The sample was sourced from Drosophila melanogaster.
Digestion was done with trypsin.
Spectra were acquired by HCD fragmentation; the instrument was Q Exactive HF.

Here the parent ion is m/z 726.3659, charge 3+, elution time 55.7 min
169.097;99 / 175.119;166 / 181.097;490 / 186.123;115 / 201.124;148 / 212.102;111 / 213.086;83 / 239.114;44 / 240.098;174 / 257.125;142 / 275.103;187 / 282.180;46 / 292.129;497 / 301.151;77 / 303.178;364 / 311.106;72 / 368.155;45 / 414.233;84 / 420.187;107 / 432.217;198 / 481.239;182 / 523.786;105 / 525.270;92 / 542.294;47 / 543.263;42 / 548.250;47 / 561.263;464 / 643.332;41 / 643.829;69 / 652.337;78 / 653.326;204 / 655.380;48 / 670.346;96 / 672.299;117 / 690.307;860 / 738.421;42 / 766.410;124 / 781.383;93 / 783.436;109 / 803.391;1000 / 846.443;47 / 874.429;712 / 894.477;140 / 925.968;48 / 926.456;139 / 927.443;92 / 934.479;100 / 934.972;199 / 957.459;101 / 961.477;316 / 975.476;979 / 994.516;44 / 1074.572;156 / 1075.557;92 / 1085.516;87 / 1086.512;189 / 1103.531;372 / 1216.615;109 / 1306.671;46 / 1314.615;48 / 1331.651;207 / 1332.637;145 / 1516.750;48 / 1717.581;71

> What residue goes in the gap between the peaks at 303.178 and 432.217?
The peaks are 129.039 apart, matching glutamate (E) with residue mass 129.043.

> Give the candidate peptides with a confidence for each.
YQQQLK(+57.02)DIQTALEEEQR
Certainty: 90%

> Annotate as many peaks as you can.
- y(1), 175.12
- internal-QQ, 257.13
- b(2)-NH3, 275.10
- b(2), 292.13
- internal-K(+57.02)D, 301.15
- y(2), 303.18
- internal-LK(+57.02)D, 414.23
- b(3), 420.19
- y(3), 432.22
- b(7)++, 481.24
- internal-QLK(+57.02)D, 542.29
- b(4), 548.25
- y(4), 561.26
- b(10)-NH3++, 643.83
- b(10)++, 652.34
- y(5)-H2O, 672.30
- y(5), 690.31
- y(6), 803.39
- b(6), 846.44
- y(7), 874.43
- y(15)-H2O++, 934.48
- y(15)-NH3++, 934.97
- y(8)-H2O, 957.46
- b(7), 961.48
- y(8), 975.48
- b(8), 1074.57
- y(9)-H2O, 1085.52
- y(9)-NH3, 1086.51
- y(9), 1103.53
- y(10), 1216.62
- y(11)-NH3, 1314.62
- y(11), 1331.65
- y(12), 1516.75

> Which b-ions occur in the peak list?
b2, b3, b4, b6, b7, b8 and b10.

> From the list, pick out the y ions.
y1, y2, y3, y4, y5, y6, y7, y8, y9, y10, y11 and y12.

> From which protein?
Myosin heavy chain, muscle (Mhc, P05661), residues 1645 to 1661; number of other genes with the same peptide: 1.